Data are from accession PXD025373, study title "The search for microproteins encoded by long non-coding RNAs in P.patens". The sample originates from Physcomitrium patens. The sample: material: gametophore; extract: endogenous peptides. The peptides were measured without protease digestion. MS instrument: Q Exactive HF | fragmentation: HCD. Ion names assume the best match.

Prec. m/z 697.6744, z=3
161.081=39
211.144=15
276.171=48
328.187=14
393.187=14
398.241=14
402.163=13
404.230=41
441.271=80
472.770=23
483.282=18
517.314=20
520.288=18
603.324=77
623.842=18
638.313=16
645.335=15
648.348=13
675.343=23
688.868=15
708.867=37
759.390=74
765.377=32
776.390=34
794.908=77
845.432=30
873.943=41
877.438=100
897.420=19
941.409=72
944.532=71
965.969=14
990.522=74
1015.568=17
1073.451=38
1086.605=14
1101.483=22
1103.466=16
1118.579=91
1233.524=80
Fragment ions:
y4+	520.288
y5+ +Q	648.348
y8+ +PAK	944.532
y8++	472.770
y9+ +A	1015.568
y10+ +A	1086.605
y13++ +SNE	708.867
y14++ +T	759.390
y15++ +A	794.908
y16++ +T	845.432
y17++ +G	873.943
b4+	402.163
y19-NH3++	965.969
Leading candidate: [Acetyl]-TSNGTATSNEAAPAKQPTFR
Match confidence: 0.99
Next best: none
PTMs: acetylation on the N-terminus | Formula: C87H139N27O33 | Backbone bonds with an ion: 10 of 19 | Organism: Physcomitrium patens | Observed mass: 2090.001 Da
Likely co-fragmented peptide: FKQITTASDNLR/2 at m/z 697.38, with b2+ 276.171, b3+ 404.230, b4+ 517.314, y6+ 675.343, y7+ 776.390, y8+ 877.438, y9+ 990.522, y10+ 1118.579